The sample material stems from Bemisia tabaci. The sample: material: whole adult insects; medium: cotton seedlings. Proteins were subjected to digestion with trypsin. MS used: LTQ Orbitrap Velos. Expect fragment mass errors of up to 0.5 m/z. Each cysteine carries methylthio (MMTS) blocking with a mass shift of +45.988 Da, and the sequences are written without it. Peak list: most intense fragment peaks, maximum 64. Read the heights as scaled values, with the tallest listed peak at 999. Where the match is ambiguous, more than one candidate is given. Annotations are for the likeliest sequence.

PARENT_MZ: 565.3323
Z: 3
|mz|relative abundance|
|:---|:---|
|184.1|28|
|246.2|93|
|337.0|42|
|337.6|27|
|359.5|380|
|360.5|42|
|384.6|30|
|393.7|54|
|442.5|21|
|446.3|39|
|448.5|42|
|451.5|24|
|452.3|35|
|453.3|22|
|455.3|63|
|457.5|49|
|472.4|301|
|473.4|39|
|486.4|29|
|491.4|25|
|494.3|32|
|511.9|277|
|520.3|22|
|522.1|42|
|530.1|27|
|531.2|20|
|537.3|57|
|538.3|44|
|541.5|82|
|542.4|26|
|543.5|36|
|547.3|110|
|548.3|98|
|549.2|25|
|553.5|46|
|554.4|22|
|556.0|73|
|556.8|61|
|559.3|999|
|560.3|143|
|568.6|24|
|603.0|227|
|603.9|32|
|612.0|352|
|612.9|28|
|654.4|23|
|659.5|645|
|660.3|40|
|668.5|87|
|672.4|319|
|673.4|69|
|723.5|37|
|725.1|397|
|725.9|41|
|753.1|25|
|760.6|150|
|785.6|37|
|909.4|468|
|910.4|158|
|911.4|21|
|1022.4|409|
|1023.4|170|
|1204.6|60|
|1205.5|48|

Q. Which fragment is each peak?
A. 246.2 y2 | 359.5 y3 | 360.5 y3 iso1 | 472.4 y4 | 473.4 y4 iso1 | 486.4 y9++ | 511.9 b10++ | 520.3 b5-NH3 | 522.1 y10++ | 537.3 b5 | 541.5 y5-H2O | 559.3 y5 | 560.3 y5 iso1 | 603.0 b12-H2O++ | 612.0 b12++ | 654.4 y6-H2O | 659.5 b13-H2O++ | 668.5 b13++ | 672.4 y6 | 673.4 y6 iso1 | 723.5 b7 | 725.1 b14++ | 760.6 b15++ | 785.6 y7 | 909.4 b9 | 910.4 b9 iso1 | 1022.4 b10 | 1023.4 b10 iso1

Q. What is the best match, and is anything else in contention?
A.
- LPLVNDAGELISLIAR	0.99